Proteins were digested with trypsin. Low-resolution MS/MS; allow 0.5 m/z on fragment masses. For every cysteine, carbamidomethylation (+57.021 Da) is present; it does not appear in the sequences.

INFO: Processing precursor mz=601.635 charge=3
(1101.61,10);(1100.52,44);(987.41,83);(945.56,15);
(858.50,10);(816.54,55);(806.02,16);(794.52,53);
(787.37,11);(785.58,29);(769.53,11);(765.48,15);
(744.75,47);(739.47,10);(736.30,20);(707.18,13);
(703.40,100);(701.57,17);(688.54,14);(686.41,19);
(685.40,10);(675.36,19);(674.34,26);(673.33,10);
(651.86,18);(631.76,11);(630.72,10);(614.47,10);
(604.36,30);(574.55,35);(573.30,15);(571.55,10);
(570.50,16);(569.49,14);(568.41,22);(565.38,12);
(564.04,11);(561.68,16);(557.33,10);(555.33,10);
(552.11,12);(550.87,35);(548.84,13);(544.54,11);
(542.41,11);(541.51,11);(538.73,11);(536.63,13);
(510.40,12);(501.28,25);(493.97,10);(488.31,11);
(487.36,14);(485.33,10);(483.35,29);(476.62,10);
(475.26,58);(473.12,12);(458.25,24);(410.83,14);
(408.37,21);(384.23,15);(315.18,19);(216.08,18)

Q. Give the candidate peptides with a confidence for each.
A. SQVSVGDNAELVENSVR (99%)

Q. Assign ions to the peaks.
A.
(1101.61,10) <b11 iso1>;(1100.52,44) <b11>;(987.41,83) <b10>;(945.56,15) <y8>;
(858.50,10) <b9 or y16++>;(816.54,55) <y7>;(806.02,16) <b16-H2O++>;(794.52,53) <y15++>;
(787.37,11) <b8>;(785.58,29) <?>;(769.53,11) <?>;(765.48,15) <b15++>;
(744.75,47) <y14++>;(739.47,10) <?>;(736.30,20) <?>;(707.18,13) <?>;
(703.40,100) <y6>;(701.57,17) <y13++>;(688.54,14) <?>;(686.41,19) <?>;
(685.40,10) <y6-H2O>;(675.36,19) <?>;(674.34,26) <?>;(673.33,10) <b7>;
(651.86,18) <y12++>;(631.76,11) <?>;(630.72,10) <?>;(614.47,10) <?>;
(604.36,30) <y5>;(574.55,35) <?>;(573.30,15) <?>;(571.55,10) <?>;
(570.50,16) <?>;(569.49,14) <?>;(568.41,22) <?>;(565.38,12) <?>;
(564.04,11) <?>;(561.68,16) <?>;(557.33,10) <?>;(555.33,10) <?>;
(552.11,12) <?>;(550.87,35) <b11++>;(548.84,13) <?>;(544.54,11) <?>;
(542.41,11) <?>;(541.51,11) <?>;(538.73,11) <?>;(536.63,13) <?>;
(510.40,12) <?>;(501.28,25) <b5>;(493.97,10) <?>;(488.31,11) <?>;
(487.36,14) <?>;(485.33,10) <b10-H2O++>;(483.35,29) <?>;(476.62,10) <?>;
(475.26,58) <y4>;(473.12,12) <?>;(458.25,24) <y4-NH3>;(410.83,14) <?>;
(408.37,21) <?>;(384.23,15) <b4-H2O>;(315.18,19) <b3>;(216.08,18) <b2>

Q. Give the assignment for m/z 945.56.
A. At m/z 945.56: y8, corresponding to the last 8 residues (ELVENSVR), charge 1+.